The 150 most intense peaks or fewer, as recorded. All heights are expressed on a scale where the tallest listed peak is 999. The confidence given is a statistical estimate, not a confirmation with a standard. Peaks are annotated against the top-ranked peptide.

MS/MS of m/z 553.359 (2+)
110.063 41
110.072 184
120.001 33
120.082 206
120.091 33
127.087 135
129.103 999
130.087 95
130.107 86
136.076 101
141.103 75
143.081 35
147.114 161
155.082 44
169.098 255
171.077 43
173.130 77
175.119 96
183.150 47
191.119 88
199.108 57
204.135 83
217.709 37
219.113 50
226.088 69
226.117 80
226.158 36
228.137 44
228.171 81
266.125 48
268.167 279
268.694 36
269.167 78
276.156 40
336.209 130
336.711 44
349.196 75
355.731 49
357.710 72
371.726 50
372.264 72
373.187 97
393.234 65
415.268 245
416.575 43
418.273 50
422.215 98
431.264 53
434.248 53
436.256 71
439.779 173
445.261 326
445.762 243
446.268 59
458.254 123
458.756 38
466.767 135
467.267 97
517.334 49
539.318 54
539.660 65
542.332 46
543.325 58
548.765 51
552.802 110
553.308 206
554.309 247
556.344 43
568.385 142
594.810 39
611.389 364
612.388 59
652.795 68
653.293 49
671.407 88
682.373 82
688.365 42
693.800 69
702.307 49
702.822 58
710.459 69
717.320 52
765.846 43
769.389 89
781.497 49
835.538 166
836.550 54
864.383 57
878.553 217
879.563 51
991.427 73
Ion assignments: 147.114 y1, 415.268 y3, 611.389 y5, 710.459 y6, 355.731 y6 2+, 781.497 y7, 878.553 y8, 439.779 y8 2+, 228.171 b2, 129.103 y1-H2O, 130.087 y1-NH3, 431.264 y8-NH3 2+, 130.107 y1-H2O iso1, 612.388 y5 iso1, 879.563 y8 iso1
Leading candidate: KVPAVPVPK(carb)K, probable
PTMs: carbamylation on K9
Molecular formula: C52H92N14O12
Matched intensity: 30%

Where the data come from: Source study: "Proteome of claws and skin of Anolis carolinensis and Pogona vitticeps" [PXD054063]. The study's record names Anolis carolinensis and Pogona vitticeps. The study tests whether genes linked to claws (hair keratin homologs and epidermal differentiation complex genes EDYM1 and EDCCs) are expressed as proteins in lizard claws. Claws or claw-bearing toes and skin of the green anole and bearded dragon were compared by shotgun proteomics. Digestion of the proteins employed trypsin. Note that the data were acquired on Orbitrap Exploris 480 with HCD fragmentation.